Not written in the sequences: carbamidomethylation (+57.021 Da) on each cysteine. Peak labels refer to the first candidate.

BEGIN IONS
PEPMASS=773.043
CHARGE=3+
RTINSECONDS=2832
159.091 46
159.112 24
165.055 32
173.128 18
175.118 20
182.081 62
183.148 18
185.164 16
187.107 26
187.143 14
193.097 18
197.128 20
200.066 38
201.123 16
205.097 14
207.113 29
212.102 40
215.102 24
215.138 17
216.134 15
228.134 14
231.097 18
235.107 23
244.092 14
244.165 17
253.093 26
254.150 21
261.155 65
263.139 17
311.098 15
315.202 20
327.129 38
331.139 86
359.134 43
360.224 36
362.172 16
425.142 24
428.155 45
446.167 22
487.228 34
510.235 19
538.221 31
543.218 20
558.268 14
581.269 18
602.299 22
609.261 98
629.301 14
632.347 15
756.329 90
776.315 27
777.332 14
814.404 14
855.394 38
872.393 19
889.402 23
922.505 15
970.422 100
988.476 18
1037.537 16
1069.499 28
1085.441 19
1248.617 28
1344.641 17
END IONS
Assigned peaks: {"253.093": "b2+", "261.155": "y2+", "327.129": "internal PND", "360.224": "y3+", "362.172": "internal FVD", "425.142": "b4+", "538.221": "b5+", "581.269": "a6+", "609.261": "b6+", "756.329": "b7+", "855.394": "b8+", "922.505": "y8+", "970.422": "b9+", "1037.537": "y9+", "1069.499": "b10+", "1248.617": "y11+"}
Candidate: DHGDLAFVDVPNDSSFQIVKN
Conf.: 0.99
Other possibilities: none found
Modified residues: none
Molecular formula: C102H153N27O35
Monoisotopic mass: 2316.1022 Da
Share of listed intensity explained: 37%
Backbone bonds with an ion: 12 of 20
Residues whose order the peaks leave open: D1-H2, G3-D4, P11-N12, S14-I18, K20-N21

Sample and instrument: Sample conditions: material: liver. Peptides were produced with trypsin as the protease. The peptide ions were fragmented by HCD.